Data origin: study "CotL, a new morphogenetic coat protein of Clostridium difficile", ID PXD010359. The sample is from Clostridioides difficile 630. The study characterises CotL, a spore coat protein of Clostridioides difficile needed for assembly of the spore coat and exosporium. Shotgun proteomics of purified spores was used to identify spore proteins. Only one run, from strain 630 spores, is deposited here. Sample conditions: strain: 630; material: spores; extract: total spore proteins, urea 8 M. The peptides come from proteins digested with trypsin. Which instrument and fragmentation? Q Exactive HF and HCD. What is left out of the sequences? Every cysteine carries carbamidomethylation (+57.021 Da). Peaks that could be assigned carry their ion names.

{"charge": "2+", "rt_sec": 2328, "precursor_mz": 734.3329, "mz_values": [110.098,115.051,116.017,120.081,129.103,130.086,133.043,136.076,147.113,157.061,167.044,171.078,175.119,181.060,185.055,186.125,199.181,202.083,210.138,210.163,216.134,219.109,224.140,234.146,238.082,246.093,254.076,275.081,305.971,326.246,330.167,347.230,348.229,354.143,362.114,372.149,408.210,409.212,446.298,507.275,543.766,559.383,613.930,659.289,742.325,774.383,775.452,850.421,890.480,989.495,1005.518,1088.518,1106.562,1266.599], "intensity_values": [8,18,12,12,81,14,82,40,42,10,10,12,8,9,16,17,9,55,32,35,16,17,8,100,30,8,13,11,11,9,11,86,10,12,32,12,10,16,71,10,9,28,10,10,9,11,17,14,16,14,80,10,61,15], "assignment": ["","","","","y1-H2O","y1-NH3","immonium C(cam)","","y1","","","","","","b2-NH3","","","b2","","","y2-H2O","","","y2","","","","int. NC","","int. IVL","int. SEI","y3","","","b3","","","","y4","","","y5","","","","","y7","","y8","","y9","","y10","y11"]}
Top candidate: SNCTDDSEIVLSK (very high, 99%)
Molecular formula: C58H98N16O26S; Theoretical neutral mass: 1466.6559 Da; Precursor mass error: -3.2 ppm; Share of listed intensity explained: 64%; Cleavages seen: 10 of 12; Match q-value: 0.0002; Neutral mass: 1466.651 Da; Residues whose order the peaks leave open: S1-N2, S7-E8